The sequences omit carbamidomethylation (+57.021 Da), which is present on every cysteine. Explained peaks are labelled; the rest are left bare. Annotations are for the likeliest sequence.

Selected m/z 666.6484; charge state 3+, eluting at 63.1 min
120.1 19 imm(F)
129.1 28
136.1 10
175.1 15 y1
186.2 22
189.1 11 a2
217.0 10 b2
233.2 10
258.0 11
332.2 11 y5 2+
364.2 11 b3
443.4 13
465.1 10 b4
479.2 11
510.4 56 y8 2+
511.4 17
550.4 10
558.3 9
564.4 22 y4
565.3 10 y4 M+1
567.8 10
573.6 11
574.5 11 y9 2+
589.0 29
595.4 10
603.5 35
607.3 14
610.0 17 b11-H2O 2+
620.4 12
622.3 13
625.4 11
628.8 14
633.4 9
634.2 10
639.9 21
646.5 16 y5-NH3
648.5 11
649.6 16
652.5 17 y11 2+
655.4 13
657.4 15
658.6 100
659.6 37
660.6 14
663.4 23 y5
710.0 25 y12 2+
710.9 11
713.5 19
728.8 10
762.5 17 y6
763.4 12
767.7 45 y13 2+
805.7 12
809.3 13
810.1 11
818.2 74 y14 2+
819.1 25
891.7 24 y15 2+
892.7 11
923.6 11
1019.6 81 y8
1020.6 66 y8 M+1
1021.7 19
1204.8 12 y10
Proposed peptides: {"DTM(+15.99)TDDVGKPCVVFLER": "99%"}
PTMs: oxidation on M3 | Precursor mass error: -0.0 ppm | Share of listed intensity explained: 46% | Backbone bonds with an ion: 12 of 16 | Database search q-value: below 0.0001 | Neutral mass: 1996.923 Da

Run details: The biological source of the sample is Toxoplasma gondii. The peptides come from proteins digested with trypsin. Analysis was carried out on Orbitrap Eclipse. Fragment tolerance: 0.5 m/z.